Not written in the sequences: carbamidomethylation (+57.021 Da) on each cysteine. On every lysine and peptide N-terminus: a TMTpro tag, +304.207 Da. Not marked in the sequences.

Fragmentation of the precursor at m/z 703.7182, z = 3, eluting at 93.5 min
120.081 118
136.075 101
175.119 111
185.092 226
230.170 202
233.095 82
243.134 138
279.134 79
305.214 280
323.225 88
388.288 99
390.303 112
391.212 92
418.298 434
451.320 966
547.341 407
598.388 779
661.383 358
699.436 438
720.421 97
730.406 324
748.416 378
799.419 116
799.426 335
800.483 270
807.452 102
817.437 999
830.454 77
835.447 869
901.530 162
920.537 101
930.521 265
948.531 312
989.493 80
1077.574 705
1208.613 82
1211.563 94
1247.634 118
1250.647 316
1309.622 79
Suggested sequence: LENSSLEMTTTFK - confident
Mods: only the fixed ones | Chemical formula: C80[13C]14H155N17[15N]4O30S | Calculated mass: 2108.1321 Da | Precursor mass error: +0.3 ppm | Organism: Mus musculus | Order not fixed by the main ion series: none
Marked peaks:
| m/z | ion |
|---|---|
| 817.437 | b5-H2O |
| 451.320 | y1 |
| 835.447 | b5 |
| 598.388 | y2 |
| 1077.574 | b7 |
| 699.436 | y3 |
| 418.298 | b1 |
| 547.341 | b2 |
| 748.416 | b4 |
| 661.383 | b3 |
| 730.406 | b4-H2O |
| 948.531 | b6 |
| 305.214 | tag ion |
| 800.483 | y4 |
| 930.521 | b6-H2O |
| 901.530 | y5 |
| 243.134 | LE internal |
| 120.081 | F immonium |
| 390.303 | a1 |
| 807.452 | a5 |
| 920.537 | a6 |
| 720.421 | a4 |
| 1208.613 | b8 |
| 233.095 | MT internal |

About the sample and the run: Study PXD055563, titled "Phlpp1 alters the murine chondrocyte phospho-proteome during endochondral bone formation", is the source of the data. Taxon: Mus musculus. The sample: material: chondrocytes; extract: total protein (unenriched); fraction: 06. The digesting enzyme was trypsin. Spectra from Orbitrap Fusion Lumos.